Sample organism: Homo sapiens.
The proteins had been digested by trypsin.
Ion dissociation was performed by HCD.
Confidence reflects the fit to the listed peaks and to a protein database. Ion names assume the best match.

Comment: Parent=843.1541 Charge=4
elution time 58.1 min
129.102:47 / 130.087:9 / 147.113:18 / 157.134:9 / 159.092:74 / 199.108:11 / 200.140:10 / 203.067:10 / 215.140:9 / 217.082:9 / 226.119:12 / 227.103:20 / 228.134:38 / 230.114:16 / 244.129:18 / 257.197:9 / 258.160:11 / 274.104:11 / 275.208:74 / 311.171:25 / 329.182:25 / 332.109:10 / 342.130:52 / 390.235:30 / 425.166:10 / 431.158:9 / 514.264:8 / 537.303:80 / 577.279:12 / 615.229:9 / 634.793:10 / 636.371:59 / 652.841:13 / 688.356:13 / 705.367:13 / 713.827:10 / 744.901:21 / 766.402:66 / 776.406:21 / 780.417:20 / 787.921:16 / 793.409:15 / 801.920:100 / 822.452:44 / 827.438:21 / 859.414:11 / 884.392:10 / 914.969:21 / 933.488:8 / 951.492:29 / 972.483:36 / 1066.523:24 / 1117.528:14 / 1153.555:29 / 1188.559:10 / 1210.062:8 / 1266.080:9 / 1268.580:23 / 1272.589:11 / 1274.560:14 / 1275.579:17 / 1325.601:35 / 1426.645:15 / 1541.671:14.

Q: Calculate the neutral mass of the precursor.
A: Neutral mass = 4 × (m/z − 1.00728) = 3368.587 Da.

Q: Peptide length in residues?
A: Peptide length = 31 residues.

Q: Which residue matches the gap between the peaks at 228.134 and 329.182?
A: Gap of 101.048 observed, consistent with residue mass 101.048 for threonine (T).

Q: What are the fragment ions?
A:
147.113 → y1 +K
275.208 → y2 +K
390.235 → y3 +D
537.303 → y4 +F
636.371 → y5 +V
822.452 → y6 +W
951.492 → y7 +E
1066.523 → y8 +D
1153.555 → y9 +S
577.279 → y9^2+
1268.580 → y10 +D
634.793 → y10^2+
1325.601 → y11 +G
1426.645 → y12 +T
713.827 → y12^2+
1541.671 → y13 +D
884.392 → y15^2+ +PE
228.134 → b2 +(+43.01)-AI
329.182 → b3 +T
514.264 → b5 +QG
827.438 → b8 +NKA
766.402 → b15^2+
801.920 → b16^2+ +A
914.969 → b18^2+ +PE
972.483 → b19^2+ +D
1210.062 → b24^2+
129.102 → y1-18
130.087 → y1-17
257.197 → y2-18
933.488 → y7-18
311.171 → b3-18
793.409 → b16-17^2+
200.140 → a2
199.108 → int PE-28
203.067 → int DS
215.140 → int IT
217.082 → int DT
227.103 → int PE
230.114 → int TQ
244.129 → int DK
274.104 → int DTG
332.109 → int SDE
342.130 → int PED
431.158 → int DEW
615.229 → int PEDTGD
159.092 → imm W

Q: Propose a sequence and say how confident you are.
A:
- (+43.01)-AITQGNKAPARPAPDAPEDTGDSDEWVFDKK [0.99]

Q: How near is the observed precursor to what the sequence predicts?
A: We calculate m/z 843.1550, so the error is -1.1 ppm.